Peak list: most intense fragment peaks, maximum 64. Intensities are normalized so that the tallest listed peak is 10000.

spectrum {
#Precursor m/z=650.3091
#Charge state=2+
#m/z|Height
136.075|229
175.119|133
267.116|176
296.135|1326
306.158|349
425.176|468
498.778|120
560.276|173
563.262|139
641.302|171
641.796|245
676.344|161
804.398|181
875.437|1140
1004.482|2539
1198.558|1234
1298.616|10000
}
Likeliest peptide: TH(+57.02)EAQIQEMR
How sure: moderate
Next best: (+57.02)-THEAQIQEMR (very weak)
Precursor neutral mass: 1298.604 Da
Annotated peaks, taking the likeliest candidate:
- 1004.482: y8
- 296.135: b2
- 1198.558: y9
- 875.437: y7
- 425.176: b3
- 306.158: y2
- 641.796: p-NH3 2+
- 804.398: y6
- 641.302: p-H2O 2+
- 676.344: y5
- 563.262: y4
- 175.119: y1

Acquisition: In terms of species, the sample is from Homo sapiens. The sample: strain: Jurkat T cells with Raji B cells; material: cell lysate; extract: Strep-Tactin affinity purification of PD-1 complexes. Digestion was done with trypsin. For these measurements the instrument was Orbitrap Fusion Lumos. Where isotope peaks gave a fragment's charge, it was converted to its singly charged m/z.